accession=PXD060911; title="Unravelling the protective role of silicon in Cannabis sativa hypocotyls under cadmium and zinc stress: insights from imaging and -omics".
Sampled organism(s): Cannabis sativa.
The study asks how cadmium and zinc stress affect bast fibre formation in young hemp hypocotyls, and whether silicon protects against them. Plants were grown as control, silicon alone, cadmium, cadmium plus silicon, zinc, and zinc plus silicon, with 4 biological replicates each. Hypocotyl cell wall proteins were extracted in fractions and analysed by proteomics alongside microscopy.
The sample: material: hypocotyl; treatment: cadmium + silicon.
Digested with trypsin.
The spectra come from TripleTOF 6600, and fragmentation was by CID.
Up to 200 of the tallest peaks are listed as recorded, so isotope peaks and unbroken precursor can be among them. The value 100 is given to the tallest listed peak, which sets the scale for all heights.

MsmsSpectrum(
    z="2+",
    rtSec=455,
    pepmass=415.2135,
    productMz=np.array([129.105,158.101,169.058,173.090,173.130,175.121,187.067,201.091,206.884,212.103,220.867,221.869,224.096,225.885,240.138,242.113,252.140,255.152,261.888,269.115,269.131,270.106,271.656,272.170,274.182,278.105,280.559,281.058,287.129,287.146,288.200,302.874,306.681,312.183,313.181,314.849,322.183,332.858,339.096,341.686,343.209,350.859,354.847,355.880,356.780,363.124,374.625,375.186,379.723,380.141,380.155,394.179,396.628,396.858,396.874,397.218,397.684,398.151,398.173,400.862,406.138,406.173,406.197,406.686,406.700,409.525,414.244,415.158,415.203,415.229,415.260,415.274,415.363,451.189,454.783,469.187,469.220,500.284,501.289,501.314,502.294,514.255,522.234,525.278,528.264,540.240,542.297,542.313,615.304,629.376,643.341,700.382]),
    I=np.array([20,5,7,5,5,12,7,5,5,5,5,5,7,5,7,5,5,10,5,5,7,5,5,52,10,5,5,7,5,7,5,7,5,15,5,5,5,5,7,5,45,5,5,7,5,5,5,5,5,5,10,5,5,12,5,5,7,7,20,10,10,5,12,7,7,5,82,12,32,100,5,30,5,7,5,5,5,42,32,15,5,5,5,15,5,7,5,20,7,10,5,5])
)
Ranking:
#1 EGTQAAPR: 0.95
Modifications: none; Chemical formula: C33H56N12O13; Calculated monoisotopic mass: 828.4090 Da; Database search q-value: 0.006; Protein match: Ribosomal protein L37 (F8388_027147, A0A7J6FP38); Protein's organism: Cannabis sativa; Measured neutral mass: 828.412 Da
Annotated peaks:
y2	272.170
y3	343.209
b4-H2O	398.173
y5-NH3	525.278
y1	175.121
b2-H2O	169.058
b6-H2O	540.240
b3-H2O	270.106
y5²⁺	271.656
y6²⁺	322.183
y7-H2O²⁺	341.686
y4-NH3	397.218
y5	542.297
y6	643.341
y7	700.382